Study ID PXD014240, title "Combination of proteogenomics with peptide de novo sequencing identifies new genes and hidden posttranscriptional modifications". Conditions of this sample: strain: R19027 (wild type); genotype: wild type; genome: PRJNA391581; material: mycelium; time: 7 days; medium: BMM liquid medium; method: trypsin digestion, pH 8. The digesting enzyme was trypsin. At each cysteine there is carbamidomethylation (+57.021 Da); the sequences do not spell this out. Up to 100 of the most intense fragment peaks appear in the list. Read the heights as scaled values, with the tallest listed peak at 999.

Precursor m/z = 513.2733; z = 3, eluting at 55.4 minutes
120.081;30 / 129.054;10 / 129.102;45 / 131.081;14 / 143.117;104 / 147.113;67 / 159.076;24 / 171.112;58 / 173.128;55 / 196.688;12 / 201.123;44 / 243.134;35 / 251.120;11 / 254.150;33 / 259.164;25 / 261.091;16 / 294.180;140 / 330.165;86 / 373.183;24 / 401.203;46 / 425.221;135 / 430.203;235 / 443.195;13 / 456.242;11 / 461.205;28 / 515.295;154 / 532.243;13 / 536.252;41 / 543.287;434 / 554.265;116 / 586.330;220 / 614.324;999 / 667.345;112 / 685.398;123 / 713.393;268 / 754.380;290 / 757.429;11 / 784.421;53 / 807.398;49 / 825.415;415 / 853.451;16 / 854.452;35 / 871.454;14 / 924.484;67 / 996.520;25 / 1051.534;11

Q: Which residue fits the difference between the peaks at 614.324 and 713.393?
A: The two peaks differ by 99.069; this matches valine (V), residue mass 99.068.

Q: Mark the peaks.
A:
* 120.081 = imm. F
* 129.102 = y(1)-H2O
* 131.081 = int(AS-CO)
* 143.117 = int(GI-CO)
* 147.113 = y(1)
* 159.076 = int(AS)
* 171.112 = int(GI)
* 173.128 = int(SL-CO)
* 201.123 = int(SL)
* 243.134 = int(LE)
* 261.091 = int(EM)
* 294.180 = y(2)
* 330.165 = int(SLE)
* 373.183 = b(3)
* 401.203 = int(ASLE)
* 425.221 = y(3)
* 430.203 = b(4)
* 461.205 = int(SLEM)
* 515.295 = a(5)
* 536.252 = y(4)-H2O
* 543.287 = b(5)
* 554.265 = y(4)
* 586.330 = a(6)
* 614.324 = b(6)
* 667.345 = y(5)
* 685.398 = a(7)
* 713.393 = b(7)
* 754.380 = y(6)
* 807.398 = y(7)-H2O
* 825.415 = y(7)
* 853.451 = b(9)-H2O
* 871.454 = b(9)
* 924.484 = y(8)

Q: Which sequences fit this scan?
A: RSEGIAVASLEMFK (almost certain, 99%)